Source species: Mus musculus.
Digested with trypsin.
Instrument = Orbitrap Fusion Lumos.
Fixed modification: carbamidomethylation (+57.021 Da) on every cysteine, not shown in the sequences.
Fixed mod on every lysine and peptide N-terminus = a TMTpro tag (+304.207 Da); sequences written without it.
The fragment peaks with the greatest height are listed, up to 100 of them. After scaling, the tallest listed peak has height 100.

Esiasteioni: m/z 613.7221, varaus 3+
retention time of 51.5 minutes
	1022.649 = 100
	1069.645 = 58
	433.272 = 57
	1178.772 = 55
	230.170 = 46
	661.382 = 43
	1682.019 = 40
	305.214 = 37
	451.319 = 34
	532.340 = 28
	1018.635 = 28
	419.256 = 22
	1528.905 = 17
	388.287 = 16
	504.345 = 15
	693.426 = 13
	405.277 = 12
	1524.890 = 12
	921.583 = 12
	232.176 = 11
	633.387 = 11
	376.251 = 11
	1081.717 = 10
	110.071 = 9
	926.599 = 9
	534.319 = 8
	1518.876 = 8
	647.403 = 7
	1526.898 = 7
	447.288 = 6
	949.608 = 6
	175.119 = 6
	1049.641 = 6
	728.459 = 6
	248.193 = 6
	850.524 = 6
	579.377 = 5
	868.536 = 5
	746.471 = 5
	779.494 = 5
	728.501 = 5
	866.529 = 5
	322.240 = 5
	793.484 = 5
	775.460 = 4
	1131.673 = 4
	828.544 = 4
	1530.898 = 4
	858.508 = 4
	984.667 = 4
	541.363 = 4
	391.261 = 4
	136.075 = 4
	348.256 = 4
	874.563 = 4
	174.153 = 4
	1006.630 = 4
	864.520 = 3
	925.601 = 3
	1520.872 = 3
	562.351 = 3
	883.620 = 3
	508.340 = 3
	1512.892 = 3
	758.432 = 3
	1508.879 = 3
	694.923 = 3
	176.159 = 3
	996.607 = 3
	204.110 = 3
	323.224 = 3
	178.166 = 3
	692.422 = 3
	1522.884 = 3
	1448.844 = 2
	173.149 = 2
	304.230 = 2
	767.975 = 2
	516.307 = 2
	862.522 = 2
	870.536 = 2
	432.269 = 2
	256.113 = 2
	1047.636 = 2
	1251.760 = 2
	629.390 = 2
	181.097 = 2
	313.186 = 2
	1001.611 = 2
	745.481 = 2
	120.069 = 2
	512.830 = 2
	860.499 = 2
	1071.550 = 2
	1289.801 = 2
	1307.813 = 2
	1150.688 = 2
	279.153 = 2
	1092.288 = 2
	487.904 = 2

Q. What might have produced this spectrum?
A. QVEPPTKK [99%]

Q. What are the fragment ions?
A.
m/z 433.272: b1
m/z 1178.772: y5
m/z 661.382: b3
m/z 305.214: intact tag
m/z 451.319: y1
m/z 532.340: b2
m/z 504.345: a2
m/z 405.277: a1
m/z 633.387: a3
m/z 1081.717: y4
m/z 728.459: internal PPTK
m/z 984.667: y3
m/z 541.363: y4^2
m/z 883.620: y2
m/z 758.432: b4
m/z 694.923: b7^2
m/z 1289.801: y6-H2O
m/z 1307.813: y6

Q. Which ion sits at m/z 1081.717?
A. m/z 1081.717 is assigned as y4, that is, the last 4 residues (PTKK), charge 1+.

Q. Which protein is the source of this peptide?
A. Elongation factor 1-delta (Eef1d, P57776), residues 137 to 144.

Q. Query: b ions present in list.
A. b1, b2, b3, b4 and b7.